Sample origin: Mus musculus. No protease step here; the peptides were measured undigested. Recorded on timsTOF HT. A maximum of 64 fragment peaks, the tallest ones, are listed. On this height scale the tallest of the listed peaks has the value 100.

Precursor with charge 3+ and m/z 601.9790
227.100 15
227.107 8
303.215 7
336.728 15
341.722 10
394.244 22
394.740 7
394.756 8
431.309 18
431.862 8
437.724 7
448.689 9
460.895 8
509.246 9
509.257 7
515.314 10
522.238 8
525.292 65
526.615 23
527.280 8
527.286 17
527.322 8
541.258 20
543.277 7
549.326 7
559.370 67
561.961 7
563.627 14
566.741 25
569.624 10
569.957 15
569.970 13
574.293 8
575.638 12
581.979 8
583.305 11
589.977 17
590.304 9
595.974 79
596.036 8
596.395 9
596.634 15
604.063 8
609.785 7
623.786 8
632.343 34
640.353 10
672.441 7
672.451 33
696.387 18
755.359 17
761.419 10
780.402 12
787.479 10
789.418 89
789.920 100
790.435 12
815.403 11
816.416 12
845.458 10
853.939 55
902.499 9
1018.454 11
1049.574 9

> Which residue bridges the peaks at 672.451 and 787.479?
A residue mass of 115.027, that of aspartate (D), matches the observed gap of 115.028.

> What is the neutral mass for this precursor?
Neutral mass: 1802.915 Da; formula: (m/z − 1.00728) × 3.

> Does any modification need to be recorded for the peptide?
None to report.

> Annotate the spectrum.
303.215  y2 +KR
431.309  y3 +K
559.370  y4 +Q
672.451  y5 +I
336.728  y5++
787.479  y6 +D
394.244  y6++
902.499  y7 +D
1049.574  y8 +F
525.292  y8++
632.343  y10++ +VD
696.387  y11++ +K
789.418  y13++ +GE
526.615  y13+++
853.939  y14++ +E
569.624  y14+++
227.100  b2 +PE
541.258  b5 +GEK
755.359  b7 +VD
566.741  b10++ +FDD
815.403  b14++
574.293  y9-NH3++
780.402  y13-H2O++
595.974  precursor-H2O+++
569.957  y14+++ isotope
789.920  y13++ isotope

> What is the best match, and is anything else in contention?
1. PEGEKVDFDDIQKKR	99%